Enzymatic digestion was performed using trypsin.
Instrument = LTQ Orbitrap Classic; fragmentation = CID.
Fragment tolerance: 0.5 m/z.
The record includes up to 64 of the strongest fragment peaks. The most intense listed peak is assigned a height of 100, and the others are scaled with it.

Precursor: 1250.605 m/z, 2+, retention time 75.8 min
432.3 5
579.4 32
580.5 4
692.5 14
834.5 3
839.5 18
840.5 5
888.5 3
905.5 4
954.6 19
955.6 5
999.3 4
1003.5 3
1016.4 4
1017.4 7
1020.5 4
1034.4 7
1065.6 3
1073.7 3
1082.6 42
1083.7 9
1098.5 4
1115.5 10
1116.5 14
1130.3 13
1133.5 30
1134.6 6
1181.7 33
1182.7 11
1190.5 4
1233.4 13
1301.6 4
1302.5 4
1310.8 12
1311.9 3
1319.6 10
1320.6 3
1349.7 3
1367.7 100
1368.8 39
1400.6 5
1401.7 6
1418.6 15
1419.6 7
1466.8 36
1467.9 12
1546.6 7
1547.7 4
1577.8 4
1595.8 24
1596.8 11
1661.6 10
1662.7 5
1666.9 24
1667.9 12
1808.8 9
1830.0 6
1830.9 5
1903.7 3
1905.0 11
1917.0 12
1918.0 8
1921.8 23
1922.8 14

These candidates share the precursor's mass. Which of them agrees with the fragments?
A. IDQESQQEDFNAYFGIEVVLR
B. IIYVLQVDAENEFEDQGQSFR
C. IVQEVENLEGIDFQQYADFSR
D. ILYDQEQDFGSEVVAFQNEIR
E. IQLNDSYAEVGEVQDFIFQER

Choice E, IQLNDSYAEVGEVQDFIFQER.

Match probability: 99%
Ions assigned: 1367.7 (y_11), 1082.6 (y_8), 1368.8 (y_11 M+1), 1466.8 (y_12), 1181.7 (y_9), 579.4 (y_4), 1133.5 (b_10), 1595.8 (y_13), 1666.9 (y_14), 954.6 (y_7), 839.5 (y_6), 692.5 (y_5), 1130.3 (y_19^2), 1467.9 (y_12 M+1), 1667.9 (y_14 M+1), 1310.8 (y_10), 1917.0 (y_16), 1596.8 (y_13 M+1), 1905.0 (b_17-NH3), 1182.7 (y_9 M+1), 1319.6 (b_12), 1115.5 (b_10-H2O), 1083.7 (y_8 M+1), 1808.8 (b_16), 1918.0 (y_16 M+1), 1017.4 (b_9-NH3), 1034.4 (b_9), 1830.0 (y_15), 1134.6 (b_10 M+1), 1401.7 (b_13-NH3), 840.5 (y_6 M+1), 1830.9 (y_15 M+1), 955.6 (y_7 M+1), 432.3 (y_3), 1400.6 (b_13-H2O), 1190.5 (b_11), 580.5 (y_4 M+1), 905.5 (b_8), 1301.6 (b_12-H2O), 1577.8 (y_13-H2O), 1302.5 (b_12-H2O M+1), 888.5 (b_8-NH3), 1320.6 (b_12 M+1), 834.5 (b_7), 1065.6 (y_8-NH3), 1311.9 (y_10 M+1), 1349.7 (y_11-H2O), 1073.7 (y_18^2)